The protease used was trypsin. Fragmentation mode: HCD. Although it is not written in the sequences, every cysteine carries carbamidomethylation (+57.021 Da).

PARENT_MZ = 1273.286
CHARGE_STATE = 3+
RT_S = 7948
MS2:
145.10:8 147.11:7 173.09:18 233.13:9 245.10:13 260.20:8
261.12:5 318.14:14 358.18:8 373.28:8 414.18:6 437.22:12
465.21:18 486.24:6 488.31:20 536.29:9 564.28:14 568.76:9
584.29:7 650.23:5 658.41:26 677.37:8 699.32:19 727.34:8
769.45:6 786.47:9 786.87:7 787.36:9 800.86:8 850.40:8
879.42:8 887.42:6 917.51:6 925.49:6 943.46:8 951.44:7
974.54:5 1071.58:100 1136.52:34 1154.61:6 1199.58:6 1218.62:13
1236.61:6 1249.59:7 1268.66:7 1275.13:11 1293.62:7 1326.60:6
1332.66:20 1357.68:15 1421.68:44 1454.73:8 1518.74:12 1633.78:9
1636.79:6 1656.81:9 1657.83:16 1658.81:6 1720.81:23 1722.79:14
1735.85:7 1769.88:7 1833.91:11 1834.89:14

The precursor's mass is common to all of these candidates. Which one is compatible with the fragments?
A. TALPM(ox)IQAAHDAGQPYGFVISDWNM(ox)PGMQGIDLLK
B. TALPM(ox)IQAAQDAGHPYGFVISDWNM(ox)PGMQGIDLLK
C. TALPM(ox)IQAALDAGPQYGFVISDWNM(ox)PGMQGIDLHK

A
Matching the b and y ions to the spectrum gives 21 for A, 19 for B and 3 for C.

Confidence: high, 99%
Interpreted peaks: 145.10 (a2), 147.11 (y1), 173.09 (b2), 233.13 (int(PY-CO)), 245.10 (int(PM(ox))), 260.20 (y2), 261.12 (int(PY)), 318.14 (int(PYG)), 358.18 (int(LPM(ox))), 373.28 (y3), 465.21 (int(PYGF)), 486.24 (int(PM(ox)IQ)), 488.31 (y4), 536.29 (y10(2+)), 564.28 (int(PYGFV)), 584.29 (int(PGMQGI)), 658.41 (y6), 677.37 (int(PYGFVI)), 769.45 (y7-NH3), 786.47 (y7), 917.51 (y8), 943.46 (b18(2+)), 974.54 (y9), 1071.58 (y10), 1218.62 (y11), 1236.61 (b12), 1268.66 (y12-CH4SO), 1293.62 (b13), 1332.66 (y12), 1357.68 (b14-CH4SO), 1421.68 (b14), 1518.74 (b15), 1633.78 (y14), 1656.81 (y15-CH4SO), 1720.81 (y15), 1833.91 (y16)